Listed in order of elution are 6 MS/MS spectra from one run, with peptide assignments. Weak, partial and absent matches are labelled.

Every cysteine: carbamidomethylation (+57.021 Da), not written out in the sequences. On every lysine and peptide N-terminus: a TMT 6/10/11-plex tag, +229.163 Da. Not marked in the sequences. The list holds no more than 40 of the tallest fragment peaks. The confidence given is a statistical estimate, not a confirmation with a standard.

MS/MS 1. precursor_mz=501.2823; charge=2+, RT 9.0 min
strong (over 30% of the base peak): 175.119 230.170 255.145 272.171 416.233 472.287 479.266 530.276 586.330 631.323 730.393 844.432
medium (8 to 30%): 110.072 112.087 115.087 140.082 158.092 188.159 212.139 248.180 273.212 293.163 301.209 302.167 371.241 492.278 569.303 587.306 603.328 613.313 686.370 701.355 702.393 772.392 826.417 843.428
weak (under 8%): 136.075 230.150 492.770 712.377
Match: AN(deam)NTVPR
Confidence in the match: high
Peak annotations:
imm R-NH3 112.087
y1-NH3 158.092
y1 175.119
whole tag 230.170
y2-NH3 255.145
y2 272.171
a1 273.212
b1 301.209
y3 371.241
b2 416.233
y4 472.287
p-H2O 2+ 492.278
p-NH3 2+ 492.770
b3 530.276
y5-NH3 569.303
y5 586.330
a4 603.328
b4-H2O 613.313
b4 631.323
y6 701.355
a5 702.393
b5-H2O 712.377
b5 730.393

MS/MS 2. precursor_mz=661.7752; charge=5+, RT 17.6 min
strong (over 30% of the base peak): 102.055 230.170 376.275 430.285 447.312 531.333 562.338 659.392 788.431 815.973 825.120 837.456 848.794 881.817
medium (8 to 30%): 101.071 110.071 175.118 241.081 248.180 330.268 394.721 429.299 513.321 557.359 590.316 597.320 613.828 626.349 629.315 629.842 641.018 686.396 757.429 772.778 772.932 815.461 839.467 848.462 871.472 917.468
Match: TVTQEEAQKAEPEKSEAVVDAK with an M+1 precursor
Confidence in the match: high
Peak annotations:
imm Q 101.071
imm E 102.055
whole tag 230.170
y1 376.275
y2-H2O 429.299
b2 430.285
y2 447.312
b3-H2O 513.321
b3 531.333
int AQK 557.359
y3 562.338
b4 659.392
y15 3+ 772.778
b10 2+ 772.932
b5 788.431
y11 2+ 815.973
b16 3+ 825.120
b11 2+ 837.456
y17 3+ 839.467
b17 3+ 848.794
int PEKSEA 871.472
b18 3+ 881.817
b6 917.468

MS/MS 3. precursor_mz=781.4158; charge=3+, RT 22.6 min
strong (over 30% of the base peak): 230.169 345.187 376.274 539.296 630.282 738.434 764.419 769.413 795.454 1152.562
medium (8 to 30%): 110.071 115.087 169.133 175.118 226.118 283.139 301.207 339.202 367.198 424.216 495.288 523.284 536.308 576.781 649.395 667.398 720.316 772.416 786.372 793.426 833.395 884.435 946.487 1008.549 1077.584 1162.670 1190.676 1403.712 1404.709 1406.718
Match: GPP(ox)GLAGPQGLP(ox)GPVGVP(ox)GDP(ox)GR
Confidence in the match: very low
Peak annotations:
y1 175.118
int PQ 226.118
whole tag 230.169
int GPQ 283.139
int LAGP 339.202
y3 345.187
int P(ox)GPV 367.198
int P(ox)GPVG 424.216
int P(ox)GPVGV 523.284
y12 2+ 576.781
y6 630.282
b5 667.398
b6 738.434
y8 786.372
b7 795.454
b10 1077.584
y12 1152.562
a11 1162.670
b11 1190.676

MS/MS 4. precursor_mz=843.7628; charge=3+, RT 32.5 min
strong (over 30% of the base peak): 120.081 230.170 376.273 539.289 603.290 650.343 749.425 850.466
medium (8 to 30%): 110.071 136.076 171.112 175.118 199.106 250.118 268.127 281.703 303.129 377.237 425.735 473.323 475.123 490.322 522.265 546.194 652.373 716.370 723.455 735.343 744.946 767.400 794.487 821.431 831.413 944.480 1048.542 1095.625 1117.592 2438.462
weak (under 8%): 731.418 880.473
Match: FICVTPTSFSNTIDLPM(ox)SPR with an M+1 precursor
Confidence in the match: fairly high
Other contenders: FICVTPTSFSNTIDLPMSP(ox)R with an M+1 precursor (very low); FICVTPTSFSNTIDLP(ox)MSPR with an M+1 precursor (very low)
Peak annotations, taking the likeliest candidate:
imm F 120.081
int TP-CO 171.112
y1 175.118
int TP 199.106
whole tag 230.170
int SNT 303.129
b1 377.237
b2 490.322
y5-CH4SO 539.289
y5 603.290
b3 650.343
y6-CH4SO 652.373
y6 716.370
b4-H2O 731.418
b4 749.425
y7-CH4SO 767.400
y7 831.413
b5 850.466
y8 944.480
b8-H2O 1117.592

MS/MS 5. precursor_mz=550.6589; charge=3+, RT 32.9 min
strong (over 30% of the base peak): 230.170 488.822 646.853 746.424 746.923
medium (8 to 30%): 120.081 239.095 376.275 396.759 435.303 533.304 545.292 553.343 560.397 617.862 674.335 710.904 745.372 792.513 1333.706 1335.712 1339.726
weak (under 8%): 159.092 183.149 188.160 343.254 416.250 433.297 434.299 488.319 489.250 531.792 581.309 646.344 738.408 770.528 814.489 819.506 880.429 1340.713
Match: unidentified

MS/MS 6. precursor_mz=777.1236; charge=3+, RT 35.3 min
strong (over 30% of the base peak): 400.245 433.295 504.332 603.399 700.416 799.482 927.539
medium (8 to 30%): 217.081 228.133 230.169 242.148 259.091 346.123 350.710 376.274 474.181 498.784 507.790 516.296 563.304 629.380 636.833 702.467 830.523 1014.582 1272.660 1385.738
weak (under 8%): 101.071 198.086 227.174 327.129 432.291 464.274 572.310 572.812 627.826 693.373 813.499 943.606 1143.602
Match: QASLAVQSEELLQVVAGK with an M+1 precursor
Confidence in the match: high
Peak annotations:
imm Q 101.071
int SE 217.081
int LL 227.174
int VQ 228.133
whole tag 230.169
int LQ 242.148
int EE 259.091
int SEE 346.123
y1 376.274
y2 433.295
int QSEE 474.181
y3 504.332
b3 516.296
y4 603.399
b4 629.380
b5 700.416
y5 702.467
b6 799.482
y6-NH3 813.499
y6 830.523
b7 927.539
y7 943.606
b8 1014.582
b9 1143.602
b10 1272.660
b11 1385.738

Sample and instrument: The origin of the sample is Gallus gallus. Sample details: strain: specific-pathogen-free chicken; material: bursa of Fabricius; fraction: 5. The digesting enzyme was trypsin. MS instrument: Q Exactive Plus | fragmentation: HCD.